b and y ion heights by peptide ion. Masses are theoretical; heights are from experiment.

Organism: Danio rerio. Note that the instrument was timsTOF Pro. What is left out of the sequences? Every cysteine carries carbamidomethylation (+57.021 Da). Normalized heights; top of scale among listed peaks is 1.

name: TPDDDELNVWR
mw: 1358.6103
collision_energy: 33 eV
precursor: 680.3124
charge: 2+
mzs: [314.135,361.198,429.162,460.267,544.189,574.310,673.231,687.394,786.315,816.436,900.358,931.463,999.427,1046.490,1161.517,1258.570]
intensities: [0.66,1.00,0.29,0.70,0.38,0.95,0.39,0.28,0.19,0.26,0.16,0.34,0.13,0.08,0.17,0.33]
assignment: ["b3+","y2+","b4+","y3+","b5+","y4+","b6+","y5+","b7+","y6+","b8+","y7+","b9+","y8+","y9+","y10+"]

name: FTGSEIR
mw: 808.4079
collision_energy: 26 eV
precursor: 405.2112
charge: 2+
mzs: [249.123,288.203,417.246,504.278,561.299,662.347]
intensities: [0.03,0.29,0.08,0.09,1.00,0.22]
assignment: ["b2+","y2+","y3+","y4+","y5+","y6+"]

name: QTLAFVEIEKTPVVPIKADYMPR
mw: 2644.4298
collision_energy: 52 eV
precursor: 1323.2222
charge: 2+
mzs: [272.172,343.198,403.212,414.235,561.303,566.276,660.372,681.302,752.340,789.414,880.435,902.498,993.519,1031.541,1090.571,1159.636,1189.640,1260.683,1385.761,1486.809,1614.904]
intensities: [0.31,0.13,0.37,0.37,0.30,1.00,0.20,0.41,0.30,0.35,0.38,0.61,0.21,0.19,0.21,0.49,0.09,0.25,0.27,0.21,0.46]
assignment: ["y2+","b3+","y3+","b4+","b5+","y4+","b6+","y5+","y6+","b7+","y7+","b8+","y8+","b9+","y9+","b10+","y10+","b11+","y12+","y13+","y14+"]

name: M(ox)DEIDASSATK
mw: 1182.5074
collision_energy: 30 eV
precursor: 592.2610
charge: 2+
mzs: [263.070,319.198,392.112,406.230,493.262,505.196,564.299,620.223,679.326,691.260,778.292,792.410,921.452,1036.479]
intensities: [0.24,0.08,0.18,0.49,1.00,0.32,0.11,0.63,0.54,0.21,0.36,0.29,0.16,0.37]
assignment: ["b2+","y3+","b3+","y4+","y5+","b4+","y6+","b5+","y7+","b6+","b7+","y8+","y9+","y10+"]

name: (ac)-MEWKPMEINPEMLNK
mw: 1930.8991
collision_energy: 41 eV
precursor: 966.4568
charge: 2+
mzs: [303.101,374.240,489.180,505.280,617.275,714.328,731.376,958.503,1298.591]
intensities: [0.61,1.00,0.70,0.84,0.58,0.16,0.35,0.68,0.16]
assignment: ["b2+","y3+","b3+","y4+","b4+","b5+","y6+","y8+","b10+"]

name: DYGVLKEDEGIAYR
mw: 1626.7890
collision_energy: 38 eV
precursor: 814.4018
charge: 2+
mzs: [279.098,336.119,338.182,409.219,435.187,522.303,548.271,579.325,676.366,708.367,805.409,823.394,920.436,952.437,1049.479,1080.532,1106.500,1193.616,1219.584,1290.621,1292.684,1349.706]
intensities: [0.11,0.21,0.05,0.12,0.37,0.23,0.29,0.32,0.08,0.32,0.19,0.36,0.23,1.00,0.08,0.46,0.07,0.14,0.08,0.02,0.02,0.09]
assignment: ["b2+","b3+","y2+","y3+","b4+","y4+","b5+","y5+","b6+","y6+","b7+","y7+","b8+","y8+","b9+","y9+","b10+","y10+","b11+","b12+","y11+","y12+"]

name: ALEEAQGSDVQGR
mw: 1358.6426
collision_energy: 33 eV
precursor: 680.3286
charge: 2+
mzs: [185.128,232.140,314.171,360.199,443.214,459.267,514.251,574.294,642.309,661.326,699.331,718.348,786.363,846.406,901.390,917.444,1046.486,1128.517,1175.529]
intensities: [0.29,0.44,0.57,0.53,0.28,1.00,0.29,0.79,0.08,0.07,0.38,0.07,0.23,0.59,0.10,0.06,0.29,0.29,0.13]
assignment: ["b2+","y2+","b3+","y3+","b4+","y4+","b5+","y5+","b6+","y6+","b7+","y7+","b8+","y8+","b9+","y9+","y10+","b11+","y11+"]

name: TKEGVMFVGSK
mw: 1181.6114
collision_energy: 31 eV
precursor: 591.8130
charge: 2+
mzs: [230.150,234.145,291.166,359.193,390.235,416.214,515.282,537.303,646.323,668.344,767.412,793.391,824.433,892.460,949.481,953.476,1081.571]
intensities: [0.32,0.16,0.26,0.43,0.39,0.11,0.53,0.38,0.26,0.53,0.39,0.14,1.00,0.10,0.11,0.56,0.10]
assignment: ["b2+","y2+","y3+","b3+","y4+","b4+","b5+","y5+","b6+","y6+","y7+","b7+","y8+","b8+","b9+","y9+","y10+"]

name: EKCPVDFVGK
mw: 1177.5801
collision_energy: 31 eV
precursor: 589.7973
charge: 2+
mzs: [204.134,258.145,303.203,418.175,450.271,515.228,565.298,614.297,664.366,729.324,761.419,876.392,921.450,1049.545]
intensities: [0.12,0.21,0.08,0.32,0.20,0.04,0.24,0.04,0.25,0.08,1.00,0.07,0.30,0.19]
assignment: ["y2+","b2+","y3+","b3+","y4+","b4+","y5+","b5+","y6+","b6+","y7+","b7+","y8+","y9+"]

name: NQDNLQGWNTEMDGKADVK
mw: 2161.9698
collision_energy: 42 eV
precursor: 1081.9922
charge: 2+
mzs: [246.181,358.136,361.208,432.245,472.179,560.340,585.263,617.362,713.321,732.389,770.343,863.429,956.422,992.472,1070.465,1093.519,1546.623]
intensities: [0.63,0.88,0.35,0.51,0.13,0.35,0.49,0.44,1.00,0.91,0.37,0.16,0.57,0.15,0.50,0.57,0.34]
assignment: ["y2+","b3+","y3+","y4+","b4+","y5+","b5+","y6+","b6+","y7+","b7+","y8+","b8+","y9+","b9+","y10+","b13+"]

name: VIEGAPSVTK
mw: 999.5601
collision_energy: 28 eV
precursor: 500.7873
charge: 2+
mzs: [213.160,248.160,347.229,399.224,434.261,470.261,531.314,602.351,659.372,788.415,854.462,901.499]
intensities: [0.21,0.15,0.13,0.04,0.23,0.08,0.82,0.21,0.65,1.00,0.10,0.18]
assignment: ["b2+","y2+","y3+","b4+","y4+","b5+","y5+","y6+","y7+","y8+","b9+","y9+"]

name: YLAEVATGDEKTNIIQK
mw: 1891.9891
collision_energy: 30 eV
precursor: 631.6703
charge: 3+
mzs: [275.171,277.155,348.192,388.255,477.234,487.287,573.312,576.303,615.382,623.836,647.340,659.354,708.888,716.430,753.378,773.410,808.928,809.920,844.525,865.470,973.568,1145.616,1317.701]
intensities: [0.34,0.35,0.25,0.23,0.10,0.07,0.23,0.07,0.31,0.65,0.07,0.53,0.40,0.19,0.32,0.41,1.00,0.43,0.07,0.36,0.11,0.33,0.34]
assignment: ["y2+","b2+","b3+","y3+","b4+","y8++","y10++","b5+","y5+","y11++","b6+","y12++","y13++","y6+","b14++","y14++","y15++","b15++","y7+","y16++","y8+","y10+","y12+"]